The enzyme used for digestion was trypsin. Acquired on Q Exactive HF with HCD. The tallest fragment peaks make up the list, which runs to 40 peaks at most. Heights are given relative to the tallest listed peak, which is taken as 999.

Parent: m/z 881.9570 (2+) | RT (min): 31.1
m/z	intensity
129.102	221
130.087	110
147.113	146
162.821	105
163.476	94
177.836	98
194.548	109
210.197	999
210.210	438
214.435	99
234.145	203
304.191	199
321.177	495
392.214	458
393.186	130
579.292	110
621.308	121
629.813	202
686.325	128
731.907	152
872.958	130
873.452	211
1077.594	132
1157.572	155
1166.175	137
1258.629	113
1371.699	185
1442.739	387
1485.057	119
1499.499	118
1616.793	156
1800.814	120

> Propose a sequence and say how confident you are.
#1 GENASARPVFQTIASSK | high

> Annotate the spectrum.
* 147.113 = y1+
* 234.145 = y2+
* 321.177 = y3+
* 392.214 = y4+
* 1077.594 = y10+
* 731.907 = y14++
* 686.325 = b7+
* 1157.572 = b11+
* 579.292 = b11++
* 1258.629 = b12+
* 629.813 = b12++
* 1371.699 = b13+
* 1442.739 = b14+
* 1616.793 = b16+
* 129.102 = y1-H2O+
* 130.087 = y1-NH3+
* 872.958 = precursor-H2O++
* 873.452 = precursor-NH3++